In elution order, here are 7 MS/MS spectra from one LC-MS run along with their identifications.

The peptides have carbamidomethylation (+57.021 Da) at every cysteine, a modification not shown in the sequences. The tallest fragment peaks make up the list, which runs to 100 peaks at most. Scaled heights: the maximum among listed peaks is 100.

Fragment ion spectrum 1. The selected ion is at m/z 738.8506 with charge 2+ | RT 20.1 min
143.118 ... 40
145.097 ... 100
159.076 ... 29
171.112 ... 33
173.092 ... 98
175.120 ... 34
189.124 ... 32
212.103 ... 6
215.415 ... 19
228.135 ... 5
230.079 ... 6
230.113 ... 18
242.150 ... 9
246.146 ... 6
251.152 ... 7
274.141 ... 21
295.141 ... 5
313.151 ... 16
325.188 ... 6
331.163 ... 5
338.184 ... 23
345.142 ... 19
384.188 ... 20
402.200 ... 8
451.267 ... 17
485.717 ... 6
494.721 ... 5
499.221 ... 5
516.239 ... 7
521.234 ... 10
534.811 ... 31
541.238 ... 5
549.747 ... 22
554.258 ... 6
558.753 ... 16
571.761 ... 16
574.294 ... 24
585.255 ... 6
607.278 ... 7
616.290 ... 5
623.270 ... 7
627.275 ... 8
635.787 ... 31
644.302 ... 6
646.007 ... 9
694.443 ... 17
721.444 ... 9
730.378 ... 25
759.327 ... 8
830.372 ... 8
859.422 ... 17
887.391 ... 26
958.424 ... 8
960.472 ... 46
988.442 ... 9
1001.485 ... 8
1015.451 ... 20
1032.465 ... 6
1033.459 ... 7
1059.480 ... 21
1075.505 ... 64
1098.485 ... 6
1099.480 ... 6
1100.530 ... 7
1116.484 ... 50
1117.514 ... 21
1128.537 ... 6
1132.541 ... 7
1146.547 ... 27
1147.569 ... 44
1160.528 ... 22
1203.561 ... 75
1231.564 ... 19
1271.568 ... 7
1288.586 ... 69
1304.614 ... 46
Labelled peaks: a2 at 145.097, internal TG at 159.076, y2-18 at 171.112, b2 at 173.092, y2 at 189.124, internal ATG-18 at 212.103, y3-18 at 228.135, internal ATG at 230.113, internal AGI at 242.150, y3 at 246.146, b3 at 274.141, b4-18 at 313.151, b4 at 331.163, internal TGAD at 345.142, b5-18 at 384.188, b5 at 402.200, b6-18 at 499.221, b11-18^2 at 571.761, y6 at 574.294, b12-18^2 at 607.278, b12^2 at 616.290, b13-18^2 at 635.787, y13-17^2 at 644.302, y7 at 730.378, y8 at 859.422, y9 at 960.472, b10-17 at 1015.451, b10 at 1032.465, b10+i at 1033.459, y10 at 1075.505, y11-18 at 1128.537, y11 at 1146.547, b11 at 1160.528, y12 at 1203.561, b12 at 1231.564, b13-17 at 1271.568, b13 at 1288.586, y13 at 1304.614
Ranked matches: {"TATGADTEREQAGIG": "very strong, 99%"}
Elemental formula: C58H97N19O26
Protein match: Oxidoreductase (FRAAL5403, Q0RES0)
Location: 310-324

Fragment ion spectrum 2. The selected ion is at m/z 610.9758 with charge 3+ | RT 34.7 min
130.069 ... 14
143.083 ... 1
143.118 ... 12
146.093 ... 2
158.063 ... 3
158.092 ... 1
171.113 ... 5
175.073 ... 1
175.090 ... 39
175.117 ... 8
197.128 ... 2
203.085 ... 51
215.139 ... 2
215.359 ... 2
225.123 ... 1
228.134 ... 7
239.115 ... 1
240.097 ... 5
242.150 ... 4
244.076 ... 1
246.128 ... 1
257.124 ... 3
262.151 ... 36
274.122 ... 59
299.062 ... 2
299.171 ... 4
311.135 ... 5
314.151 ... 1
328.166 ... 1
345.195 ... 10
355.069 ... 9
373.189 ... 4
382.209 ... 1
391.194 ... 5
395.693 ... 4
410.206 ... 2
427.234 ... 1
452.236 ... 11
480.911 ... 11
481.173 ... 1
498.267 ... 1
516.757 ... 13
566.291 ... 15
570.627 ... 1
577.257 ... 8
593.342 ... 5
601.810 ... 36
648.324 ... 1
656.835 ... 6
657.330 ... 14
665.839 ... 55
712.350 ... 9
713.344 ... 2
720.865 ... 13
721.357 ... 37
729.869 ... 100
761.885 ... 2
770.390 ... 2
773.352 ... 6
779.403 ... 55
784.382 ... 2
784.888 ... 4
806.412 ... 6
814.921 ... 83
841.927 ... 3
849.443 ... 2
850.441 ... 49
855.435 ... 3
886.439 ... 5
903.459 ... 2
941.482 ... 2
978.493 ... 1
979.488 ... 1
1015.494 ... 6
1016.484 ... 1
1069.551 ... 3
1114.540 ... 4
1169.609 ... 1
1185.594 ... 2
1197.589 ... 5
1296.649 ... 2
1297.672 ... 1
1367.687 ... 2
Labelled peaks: internal AA at 143.083, internal AV-28 at 143.118, y1-17 at 158.092, internal AV at 171.113, a2 at 175.090, y1 at 175.117, b2 at 203.085, internal VQ at 228.134, internal AAV at 242.150, a3 at 246.128, internal QQ at 257.124, y2 at 262.151, b3 at 274.122, internal AVQ at 299.171, a4 at 345.195, b4 at 373.189, y3 at 391.194, y7^2 at 395.693, y8^2 at 452.236, y9^2 at 516.757, y10^2 at 566.291, y5 at 577.257, y11^2 at 601.810, y12-18^2 at 656.835, y12-17^2 at 657.330, y12^2 at 665.839, b14-17^2 at 712.350, b14^2 at 720.865, y13-17^2 at 721.357, y13^2 at 729.869, y14-18^2 at 770.390, y7-17 at 773.352, y14^2 at 779.403, y15-17^2 at 806.412, y15^2 at 814.921, y16-17^2 at 841.927, y16^2 at 850.441, y8-17 at 886.439, y8 at 903.459, y10-17 at 1114.540, y11-17 at 1185.594
Ranked matches: {"MAAVQQAVELGRGEESR": "very strong, 99%"}
Elemental formula: C74H127N25O27S
Protein match: Putative 4-hydroxy-4-methyl-2-oxoglutarate aldolase (FRAAL4659, Q0RGT5)
Location: 131-147

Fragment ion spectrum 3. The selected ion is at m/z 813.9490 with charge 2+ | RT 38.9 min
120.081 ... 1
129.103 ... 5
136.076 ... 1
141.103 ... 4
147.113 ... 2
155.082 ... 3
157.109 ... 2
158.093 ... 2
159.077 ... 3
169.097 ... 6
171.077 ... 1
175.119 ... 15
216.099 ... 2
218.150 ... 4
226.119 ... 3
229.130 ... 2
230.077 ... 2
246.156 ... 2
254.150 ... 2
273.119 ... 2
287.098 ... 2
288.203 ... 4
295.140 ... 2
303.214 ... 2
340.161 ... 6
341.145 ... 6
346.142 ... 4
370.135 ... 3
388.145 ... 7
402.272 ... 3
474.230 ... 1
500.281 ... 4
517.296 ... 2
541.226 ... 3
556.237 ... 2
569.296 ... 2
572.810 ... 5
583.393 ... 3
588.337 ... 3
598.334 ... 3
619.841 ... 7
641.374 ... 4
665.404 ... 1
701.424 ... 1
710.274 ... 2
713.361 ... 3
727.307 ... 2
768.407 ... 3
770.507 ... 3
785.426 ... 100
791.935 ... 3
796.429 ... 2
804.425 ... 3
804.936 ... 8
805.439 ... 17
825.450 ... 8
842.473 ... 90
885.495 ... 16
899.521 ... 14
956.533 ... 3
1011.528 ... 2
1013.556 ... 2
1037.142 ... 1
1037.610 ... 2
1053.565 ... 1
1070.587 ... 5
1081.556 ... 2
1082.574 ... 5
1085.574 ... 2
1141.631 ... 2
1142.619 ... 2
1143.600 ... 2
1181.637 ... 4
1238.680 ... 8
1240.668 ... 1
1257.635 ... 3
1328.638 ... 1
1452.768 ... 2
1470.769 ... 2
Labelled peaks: internal PG at 155.082, y1-18 at 157.109, y1-17 at 158.093, y1 at 175.119, y2-17 at 229.130, y2 at 246.156, y9-17 at 768.407, y9 at 785.426, parent-17^2 at 805.439, b8-17 at 825.450, b8 at 842.473, b11 at 1053.565, b16 at 1452.768
Ranked matches: {"RLTLSGVDPGGIAGSAR": "strong, 90%"}
Elemental formula: C68H119N23O23
Protein match: ATPase involved in DNA repair (FRAAL0957, Q0RS42)
Location: 93-109
Likely interfering peptide: TGGGDPAGNPTLADAIAK, charge 2, m/z 813.41; its peaks: y1 at 147.113, b2 at 159.077, b3 at 216.099, y2 at 218.150, b4 at 273.119, b5 at 388.145, y4 at 402.272, y5 at 517.296, b7 at 556.237, y6 at 588.337, y7 at 701.424, y9 at 899.521, y10 at 1013.556, y11 at 1070.587, y13 at 1238.680

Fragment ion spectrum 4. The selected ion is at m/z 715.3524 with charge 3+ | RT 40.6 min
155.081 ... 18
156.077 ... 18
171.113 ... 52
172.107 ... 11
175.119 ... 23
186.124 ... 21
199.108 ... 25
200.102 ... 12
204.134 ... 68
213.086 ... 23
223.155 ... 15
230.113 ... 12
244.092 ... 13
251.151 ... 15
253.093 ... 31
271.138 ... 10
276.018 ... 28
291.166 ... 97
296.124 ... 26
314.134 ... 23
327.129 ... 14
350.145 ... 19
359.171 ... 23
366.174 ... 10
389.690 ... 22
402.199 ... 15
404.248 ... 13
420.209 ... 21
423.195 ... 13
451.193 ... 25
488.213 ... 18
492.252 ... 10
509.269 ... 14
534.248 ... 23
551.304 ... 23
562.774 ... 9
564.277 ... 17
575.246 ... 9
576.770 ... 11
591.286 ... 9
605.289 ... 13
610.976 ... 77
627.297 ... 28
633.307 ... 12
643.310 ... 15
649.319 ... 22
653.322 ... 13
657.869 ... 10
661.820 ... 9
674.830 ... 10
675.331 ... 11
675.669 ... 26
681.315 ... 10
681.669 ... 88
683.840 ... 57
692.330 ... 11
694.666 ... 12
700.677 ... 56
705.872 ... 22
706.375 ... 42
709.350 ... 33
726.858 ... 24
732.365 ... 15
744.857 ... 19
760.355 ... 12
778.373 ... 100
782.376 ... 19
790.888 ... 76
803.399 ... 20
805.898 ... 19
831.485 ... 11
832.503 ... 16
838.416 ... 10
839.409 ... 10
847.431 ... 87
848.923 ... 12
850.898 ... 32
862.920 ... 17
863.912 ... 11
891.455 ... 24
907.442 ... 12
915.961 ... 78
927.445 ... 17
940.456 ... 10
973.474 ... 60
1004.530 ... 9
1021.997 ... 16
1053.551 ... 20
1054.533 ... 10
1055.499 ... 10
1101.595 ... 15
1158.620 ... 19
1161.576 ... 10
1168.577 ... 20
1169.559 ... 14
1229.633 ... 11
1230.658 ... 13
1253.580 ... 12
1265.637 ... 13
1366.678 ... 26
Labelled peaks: a2 at 171.113, y2-18 at 186.124, b2 at 199.108, y2 at 204.134, internal PD at 213.086, internal HI-28 at 223.155, internal NE at 244.092, internal HI at 251.151, internal DH at 253.093, y3 at 291.166, b3-18 at 296.124, b3 at 314.134, internal PDH at 350.145, internal PFN at 359.171, internal DHI at 366.174, y7^2 at 389.690, y4-18 at 402.199, y4 at 420.209, a4 at 423.195, b4 at 451.193, internal PFNE at 488.213, y5 at 534.248, b9^2 at 562.774, b5 at 564.277, internal PFNES at 575.246, internal PDHIQ at 591.286, y15^3 at 610.976, b10^2 at 627.297, y16^3 at 649.319, y11^2 at 653.322, b11-18^2 at 674.830, b11-17^2 at 675.331, y6 at 681.315, y17^3 at 681.669, b11^2 at 683.840, b6 at 692.330, parent-18^3 at 709.350, y12^2 at 726.858, b12^2 at 732.365, y7-18 at 760.355, y7 at 778.373, y13-17^2 at 782.376, y13^2 at 790.888, b13^2 at 805.898, y14-18^2 at 838.416, b7 at 839.409, y14^2 at 847.431, b14^2 at 862.920, y8 at 891.455, y15-17^2 at 907.442, y15^2 at 915.961, b15^2 at 927.445, y16^2 at 973.474, y17^2 at 1021.997, b10 at 1253.580, b11 at 1366.678
Ranked matches: {"TPDHIQFREELPFNESGK": "very strong, 99%"}
Elemental formula: C95H142N26O31
Protein match: O-succinylbenzoate--CoA ligase (OSB-CoA synthetase) (O-succinylbenzoyl-CoA synthetase) (FRAAL1950, Q0RPD3)
Location: 467-484

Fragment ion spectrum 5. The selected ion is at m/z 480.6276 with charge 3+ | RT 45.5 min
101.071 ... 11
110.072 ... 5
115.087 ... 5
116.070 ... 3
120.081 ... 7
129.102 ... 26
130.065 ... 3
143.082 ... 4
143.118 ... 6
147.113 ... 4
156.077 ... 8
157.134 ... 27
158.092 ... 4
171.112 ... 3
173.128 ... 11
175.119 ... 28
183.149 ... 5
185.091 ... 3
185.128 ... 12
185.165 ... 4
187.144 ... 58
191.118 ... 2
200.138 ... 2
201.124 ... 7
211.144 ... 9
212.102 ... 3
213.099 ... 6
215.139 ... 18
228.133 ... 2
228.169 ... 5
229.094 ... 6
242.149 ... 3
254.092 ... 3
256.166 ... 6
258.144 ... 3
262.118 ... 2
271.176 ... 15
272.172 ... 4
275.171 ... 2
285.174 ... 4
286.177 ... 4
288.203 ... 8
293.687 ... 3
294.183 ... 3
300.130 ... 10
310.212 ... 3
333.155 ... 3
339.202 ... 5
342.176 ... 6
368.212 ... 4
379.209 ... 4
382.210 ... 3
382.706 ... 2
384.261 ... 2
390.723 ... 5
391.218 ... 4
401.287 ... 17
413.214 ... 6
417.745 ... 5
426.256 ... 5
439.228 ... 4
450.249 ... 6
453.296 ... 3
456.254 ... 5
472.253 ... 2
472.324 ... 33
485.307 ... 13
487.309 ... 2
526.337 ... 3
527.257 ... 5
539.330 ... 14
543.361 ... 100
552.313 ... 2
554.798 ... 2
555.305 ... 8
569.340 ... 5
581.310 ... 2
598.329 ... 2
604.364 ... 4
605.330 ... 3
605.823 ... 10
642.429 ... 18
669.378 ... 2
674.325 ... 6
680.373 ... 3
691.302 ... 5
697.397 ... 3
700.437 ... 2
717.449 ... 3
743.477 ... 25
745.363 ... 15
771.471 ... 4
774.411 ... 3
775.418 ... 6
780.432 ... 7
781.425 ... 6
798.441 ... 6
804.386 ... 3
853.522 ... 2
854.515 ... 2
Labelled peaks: imm Q at 101.071, internal AA-28 at 115.087, internal AA at 143.082, internal VA-28 at 143.118, internal AL-28 at 157.134, y1-17 at 158.092, internal VA at 171.112, internal TV-28 at 173.128, y1 at 175.119, internal AL at 185.128, internal NL-28 at 200.138, internal TV at 201.124, b2-17 at 211.144, internal NL at 228.133, b2 at 228.169, internal NN at 229.094, internal LQ at 242.149, internal AAL at 256.166, y2-17 at 271.176, b5^2 at 285.174, y2 at 288.203, internal NNL at 342.176, y3-17 at 384.261, b7-18^2 at 390.723, b7-17^2 at 391.218, y3 at 401.287, b4-17 at 439.228, b4 at 456.254, y4 at 472.324, y5-17 at 526.337, y5 at 543.361, b5-17 at 552.313, b5 at 569.340, y6 at 642.429, b6-17 at 680.373, b6 at 697.397, y7 at 743.477, b7-18 at 780.432, b7-17 at 781.425, b7 at 798.441, y8-18 at 853.522, y8-17 at 854.515
Ranked matches: {"VKNNLQTVAALLR": "very strong, 98%"}
Elemental formula: C63H114N20O18
Protein match: histidine kinase (FRAAL6000, Q0RD49)
Location: 297-309

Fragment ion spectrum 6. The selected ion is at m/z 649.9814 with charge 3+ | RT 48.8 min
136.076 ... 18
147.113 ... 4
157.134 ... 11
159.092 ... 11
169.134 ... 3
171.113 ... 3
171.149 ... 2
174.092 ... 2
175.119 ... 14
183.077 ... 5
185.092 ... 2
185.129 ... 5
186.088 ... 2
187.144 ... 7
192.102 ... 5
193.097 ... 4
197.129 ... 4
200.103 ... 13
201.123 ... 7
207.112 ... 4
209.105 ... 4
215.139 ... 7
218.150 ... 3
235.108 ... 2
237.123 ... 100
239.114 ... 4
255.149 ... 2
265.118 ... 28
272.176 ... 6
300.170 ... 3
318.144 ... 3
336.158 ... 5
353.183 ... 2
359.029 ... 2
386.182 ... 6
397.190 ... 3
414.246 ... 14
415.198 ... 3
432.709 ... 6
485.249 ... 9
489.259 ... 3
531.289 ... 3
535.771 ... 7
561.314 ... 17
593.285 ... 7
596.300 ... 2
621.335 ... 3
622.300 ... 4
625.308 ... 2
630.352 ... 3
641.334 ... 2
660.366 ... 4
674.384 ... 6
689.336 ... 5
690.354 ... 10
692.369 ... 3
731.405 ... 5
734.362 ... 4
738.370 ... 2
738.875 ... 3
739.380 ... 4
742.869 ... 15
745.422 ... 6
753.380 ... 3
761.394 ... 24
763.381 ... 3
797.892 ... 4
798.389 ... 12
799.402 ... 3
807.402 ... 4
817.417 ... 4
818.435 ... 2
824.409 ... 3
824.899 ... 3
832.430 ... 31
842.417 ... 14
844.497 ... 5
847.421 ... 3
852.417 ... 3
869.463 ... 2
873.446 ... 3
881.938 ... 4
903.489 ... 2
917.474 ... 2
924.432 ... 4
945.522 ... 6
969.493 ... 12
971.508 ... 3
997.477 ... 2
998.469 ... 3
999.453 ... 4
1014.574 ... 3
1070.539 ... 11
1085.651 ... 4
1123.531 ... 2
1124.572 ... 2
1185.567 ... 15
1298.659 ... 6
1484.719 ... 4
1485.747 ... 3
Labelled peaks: imm Y at 136.076, imm W at 159.092, y1 at 175.119, internal AQ at 200.103, internal YA-28 at 207.112, internal HA at 209.105, internal YA at 235.108, a2 at 237.123, internal TH at 239.114, b2 at 265.118, y3-17 at 300.170, b3-18 at 318.144, b3 at 336.158, internal AQW at 386.182, y4 at 414.246, internal WLD at 415.198, y9^2 at 485.249, y10^2 at 535.771, y5 at 561.314, y11^2 at 593.285, y6 at 690.354, y13-17^2 at 734.362, y13^2 at 742.869, y7 at 761.394, b6 at 763.381, y14-18^2 at 797.892, y14-17^2 at 798.389, y8 at 832.430, y15^2 at 842.417, y9 at 969.493, y10 at 1070.539, y11 at 1185.567, y12 at 1298.659, y13 at 1484.719
Ranked matches: {"TYAQWLDTHAAEFPAAR": "very strong, 99%"}
Elemental formula: C89H126N24O26
Protein match: NmrA-like domain-containing protein (FRAAL5520, Q0REF7)
Location: 285-301

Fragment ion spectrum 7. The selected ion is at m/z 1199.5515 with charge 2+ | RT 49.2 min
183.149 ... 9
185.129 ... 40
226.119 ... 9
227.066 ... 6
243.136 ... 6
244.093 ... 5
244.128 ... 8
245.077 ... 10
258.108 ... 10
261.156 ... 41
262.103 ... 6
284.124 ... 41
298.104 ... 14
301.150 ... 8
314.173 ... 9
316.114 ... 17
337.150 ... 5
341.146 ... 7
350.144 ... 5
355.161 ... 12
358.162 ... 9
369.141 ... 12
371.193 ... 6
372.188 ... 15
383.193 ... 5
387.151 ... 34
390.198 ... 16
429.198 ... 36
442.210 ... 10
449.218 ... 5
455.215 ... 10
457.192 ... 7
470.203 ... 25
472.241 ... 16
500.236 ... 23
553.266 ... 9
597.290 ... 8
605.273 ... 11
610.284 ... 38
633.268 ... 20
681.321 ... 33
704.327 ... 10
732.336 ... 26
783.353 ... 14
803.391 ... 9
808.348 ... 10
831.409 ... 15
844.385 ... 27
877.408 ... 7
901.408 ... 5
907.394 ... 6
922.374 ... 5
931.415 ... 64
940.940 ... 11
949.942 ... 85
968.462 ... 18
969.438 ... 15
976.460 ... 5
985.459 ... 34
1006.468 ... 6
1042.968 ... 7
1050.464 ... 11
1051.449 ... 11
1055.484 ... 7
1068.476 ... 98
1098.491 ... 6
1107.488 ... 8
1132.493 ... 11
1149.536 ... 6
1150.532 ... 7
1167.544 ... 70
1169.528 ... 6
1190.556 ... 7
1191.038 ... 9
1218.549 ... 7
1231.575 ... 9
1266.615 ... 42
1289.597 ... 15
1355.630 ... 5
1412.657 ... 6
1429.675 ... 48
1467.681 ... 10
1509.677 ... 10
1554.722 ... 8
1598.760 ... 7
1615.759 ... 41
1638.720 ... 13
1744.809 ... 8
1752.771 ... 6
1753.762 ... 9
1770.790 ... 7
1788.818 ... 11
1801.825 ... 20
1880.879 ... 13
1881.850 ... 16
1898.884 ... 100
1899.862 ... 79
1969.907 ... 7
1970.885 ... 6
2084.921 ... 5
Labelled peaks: b2 at 185.129, internal APG at 226.119, internal ED-18 at 227.066, internal IE at 243.136, internal EN at 244.093, y2-17 at 244.128, internal ED at 245.077, y2 at 261.156, internal DAP at 284.124, internal EDA-18 at 298.104, b3 at 314.173, internal EDA at 316.114, internal DAPG at 341.146, internal APGE at 355.161, internal IED at 358.162, y3-18 at 372.188, y3 at 390.198, b4 at 429.198, internal WYV at 449.218, internal PGEW at 470.203, a5 at 472.241, b5 at 500.236, y4 at 553.266, b6 at 597.290, y5 at 610.284, internal PGEWY at 633.268, y6 at 681.321, internal PGEWYV at 732.336, b8 at 783.353, y7 at 844.385, y15^2 at 901.408, y8 at 931.415, y16-18^2 at 940.940, y16^2 at 949.942, b9 at 969.438, y17-18^2 at 976.460, y17^2 at 985.459, y18^2 at 1042.968, y9-18 at 1050.464, y9-17 at 1051.449, y9 at 1068.476, y19-18^2 at 1098.491, y19^2 at 1107.488, b10 at 1132.493, y10-18 at 1149.536, y10-17 at 1150.532, y10 at 1167.544, parent-18^2 at 1190.556, parent-17^2 at 1191.038, b11 at 1231.575, y11 at 1266.615, y12-17 at 1412.657, y12 at 1429.675, b13 at 1467.681, b14 at 1554.722, y13 at 1615.759, y14 at 1744.809, b16 at 1788.818, y15 at 1801.825, y16-18 at 1880.879, y16-17 at 1881.850, y16 at 1898.884, y17 at 1969.907, y18 at 2084.921
Ranked matches: {"AIEDAPGEWYVVHSYAGYENK": "very strong, 99%"}
Elemental formula: C110H152N26O35
Protein match: Transcription termination/antitermination protein NusG (nusG, Q0RRT7)
Location: 110-130

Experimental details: The sample was obtained from Frankia alni ACN14a. Cleavage enzyme: trypsin. These spectra were measured on Q Exactive.